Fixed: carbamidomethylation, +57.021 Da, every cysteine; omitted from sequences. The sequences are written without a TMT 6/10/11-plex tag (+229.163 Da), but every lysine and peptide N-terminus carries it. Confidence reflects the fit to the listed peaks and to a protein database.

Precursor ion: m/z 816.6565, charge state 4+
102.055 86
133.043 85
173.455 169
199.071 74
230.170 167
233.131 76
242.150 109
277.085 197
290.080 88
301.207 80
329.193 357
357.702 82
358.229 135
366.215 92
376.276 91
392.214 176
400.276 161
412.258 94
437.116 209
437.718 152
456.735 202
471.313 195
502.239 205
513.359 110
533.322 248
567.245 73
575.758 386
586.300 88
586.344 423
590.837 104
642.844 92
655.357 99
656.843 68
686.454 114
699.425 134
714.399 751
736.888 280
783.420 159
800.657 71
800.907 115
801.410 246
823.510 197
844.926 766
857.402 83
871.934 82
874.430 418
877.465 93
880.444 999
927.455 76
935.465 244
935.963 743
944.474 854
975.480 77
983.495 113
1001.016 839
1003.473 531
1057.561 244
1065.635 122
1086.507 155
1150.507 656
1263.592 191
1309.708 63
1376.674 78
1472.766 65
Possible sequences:
* QLDQCEM[Oxidation]ILQASEYEDLEHKPGR	0.99
Mods: oxidation on M7
Explained intensity: 80%
From protein: 5'-deoxynucleotidase HDDC2 (HDDC2, Q7Z4H3)
Residues: 141-163
Taxon: Homo sapiens
Measured neutral mass: 3262.597 Da
Order taken from the database: L17-E18, P21-R23
Fragment assignments:
Imm-E 102.055
Imm-C(cam) 133.043
whole tag 230.170
internal LQ 242.150
internal EM[Oxidation] 277.085
internal CE 290.080
y3+ 329.193
b1+ 358.229
y5++ 412.258
internal CEM[Oxidation] 437.116
b2+ 471.313
y7++ 533.322
b3+ 586.344
y8++ 590.837
y9++ 655.357
y4+ 686.454
b4+ 714.399
y10++ 736.888
precursor-CH4SO++++ 800.657
precursor-CH4SO++++ M+1 800.907
y11++ 801.410
y5+ 823.510
y12++ 844.926
b5-NH3+ 857.402
y13-NH3++ 871.934
b5+ 874.430
y13++ 880.444
y14-H2O++ 935.465
y14-NH3++ 935.963
y14++ 944.474
a6+ 975.480
y15++ 1001.016
b6+ 1003.473
y16++ 1057.561
y7+ 1065.635
b7-CH4SO+ 1086.507
b7+ 1150.507
b8+ 1263.592
y9+ 1309.708
b9+ 1376.674
y10+ 1472.766

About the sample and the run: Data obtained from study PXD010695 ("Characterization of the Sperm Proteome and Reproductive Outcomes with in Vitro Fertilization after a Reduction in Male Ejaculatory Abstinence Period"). Sample from Homo sapiens. The sample: material: sperm from semen; clinical group: normal. Cleavage enzyme: trypsin. Recorded with HCD fragmentation (instrument: Orbitrap Fusion).